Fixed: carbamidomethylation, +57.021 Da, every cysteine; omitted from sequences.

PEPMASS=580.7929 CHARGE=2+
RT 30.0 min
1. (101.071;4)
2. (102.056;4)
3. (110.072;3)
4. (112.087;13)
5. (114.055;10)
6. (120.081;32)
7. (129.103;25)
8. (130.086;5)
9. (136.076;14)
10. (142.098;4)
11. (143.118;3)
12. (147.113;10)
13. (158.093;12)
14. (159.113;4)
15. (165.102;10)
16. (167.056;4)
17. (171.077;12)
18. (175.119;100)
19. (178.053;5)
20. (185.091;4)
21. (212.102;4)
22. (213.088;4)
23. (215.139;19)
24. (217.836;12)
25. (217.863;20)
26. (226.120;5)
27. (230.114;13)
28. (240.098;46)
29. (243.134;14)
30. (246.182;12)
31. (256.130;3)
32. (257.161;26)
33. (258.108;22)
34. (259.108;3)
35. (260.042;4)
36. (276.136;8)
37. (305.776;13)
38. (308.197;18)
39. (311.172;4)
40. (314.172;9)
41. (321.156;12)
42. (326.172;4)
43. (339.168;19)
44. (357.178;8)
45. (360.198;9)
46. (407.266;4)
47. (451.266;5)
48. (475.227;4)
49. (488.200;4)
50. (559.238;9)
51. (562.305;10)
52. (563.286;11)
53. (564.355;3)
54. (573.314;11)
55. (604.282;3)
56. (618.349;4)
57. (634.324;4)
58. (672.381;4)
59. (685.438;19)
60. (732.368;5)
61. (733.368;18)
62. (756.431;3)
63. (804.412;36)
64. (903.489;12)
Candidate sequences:
* (+42.01)-AGSVADSDAVVK: 99%
PTMs: acetylation on the N-terminus; Monoisotopic mass: 1159.5721 Da; Mass error: -0.7 ppm; Bond coverage: 8 of 11; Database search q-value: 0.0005; Precursor neutral mass: 1159.571 Da; Order not shown by the fragments: S7-V10
Peak labels: 240.10 [b3-H2O], 804.41 [y8], 129.10 [y1-H2O], 258.11 [b3], 339.17 [b4-H2O], 733.37 [y7], 230.11 [a3], 171.08 [b2], 903.49 [y9], 246.18 [y2], 147.11 [y1], 114.06 [b1], 357.18 [b4], 130.09 [y1-NH3], 618.35 [y6]

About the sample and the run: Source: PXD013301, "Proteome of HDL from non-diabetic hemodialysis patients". The sample derives from Homo sapiens. Experimental condition: material: HDL from plasma; clinical group: healthy control (potential kidney donor). Cleaved with trypsin. Instrument: Q Exactive.